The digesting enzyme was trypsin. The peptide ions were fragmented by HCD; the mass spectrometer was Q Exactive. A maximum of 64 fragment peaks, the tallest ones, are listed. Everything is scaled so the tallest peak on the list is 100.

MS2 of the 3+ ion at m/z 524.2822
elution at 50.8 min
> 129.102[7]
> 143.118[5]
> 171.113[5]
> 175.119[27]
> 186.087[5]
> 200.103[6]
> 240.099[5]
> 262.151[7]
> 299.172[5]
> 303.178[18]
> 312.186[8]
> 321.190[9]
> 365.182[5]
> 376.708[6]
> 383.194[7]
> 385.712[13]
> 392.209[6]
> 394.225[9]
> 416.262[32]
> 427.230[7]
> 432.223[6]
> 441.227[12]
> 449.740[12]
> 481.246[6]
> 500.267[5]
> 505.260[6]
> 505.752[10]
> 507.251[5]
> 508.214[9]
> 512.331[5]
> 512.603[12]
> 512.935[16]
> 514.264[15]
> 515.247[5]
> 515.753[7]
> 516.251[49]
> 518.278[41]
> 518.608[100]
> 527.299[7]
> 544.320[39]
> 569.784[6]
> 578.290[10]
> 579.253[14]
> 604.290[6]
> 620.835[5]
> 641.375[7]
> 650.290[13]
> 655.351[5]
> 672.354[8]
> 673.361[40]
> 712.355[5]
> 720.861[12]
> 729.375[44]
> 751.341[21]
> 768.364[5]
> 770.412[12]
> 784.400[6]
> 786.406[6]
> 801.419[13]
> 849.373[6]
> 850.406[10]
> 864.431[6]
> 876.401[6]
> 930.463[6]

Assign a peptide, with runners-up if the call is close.
  INRKEEQEQLQR 99%

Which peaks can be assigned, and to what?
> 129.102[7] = ?
> 143.118[5] = ?
> 171.113[5] = ?
> 175.119[27] = y1
> 186.087[5] = ?
> 200.103[6] = ?
> 240.099[5] = ?
> 262.151[7] = ?
> 299.172[5] = ?
> 303.178[18] = y2
> 312.186[8] = b5-H2O^2+
> 321.190[9] = b5^2+
> 365.182[5] = ?
> 376.708[6] = b6-H2O^2+
> 383.194[7] = ?
> 385.712[13] = b6^2+
> 392.209[6] = y6-H2O^2+
> 394.225[9] = ?
> 416.262[32] = y3
> 427.230[7] = ?
> 432.223[6] = ?
> 441.227[12] = b7-NH3^2+
> 449.740[12] = b7^2+
> 481.246[6] = ?
> 500.267[5] = ?
> 505.260[6] = b8-H2O^2+
> 505.752[10] = b8-NH3^2+
> 507.251[5] = ?
> 508.214[9] = ?
> 512.331[5] = b4
> 512.603[12] = ?
> 512.935[16] = ?
> 514.264[15] = b8^2+
> 515.247[5] = internal KEEQ
> 515.753[7] = ?
> 516.251[49] = ?
> 518.278[41] = p-H2O^3+
> 518.608[100] = p-NH3^3+
> 527.299[7] = y4-NH3
> 544.320[39] = y4
> 569.784[6] = b9-NH3^2+
> 578.290[10] = b9^2+
> 579.253[14] = ?
> 604.290[6] = ?
> 620.835[5] = ?
> 641.375[7] = b5
> 650.290[13] = ?
> 655.351[5] = y5-H2O
> 672.354[8] = y10^2+
> 673.361[40] = y5
> 712.355[5] = ?
> 720.861[12] = y11-NH3^2+
> 729.375[44] = y11^2+
> 751.341[21] = ?
> 768.364[5] = ?
> 770.412[12] = b6
> 784.400[6] = y6-NH3
> 786.406[6] = ?
> 801.419[13] = y6
> 849.373[6] = ?
> 850.406[10] = ?
> 864.431[6] = ?
> 876.401[6] = ?
> 930.463[6] = y7
Probably co-isolated: QGITAAGSGC(+57.02)K (2+, m/z 525.25): b2 186.087, b3 299.172, y5 508.214, y6 579.253, y7 650.290, y8 751.341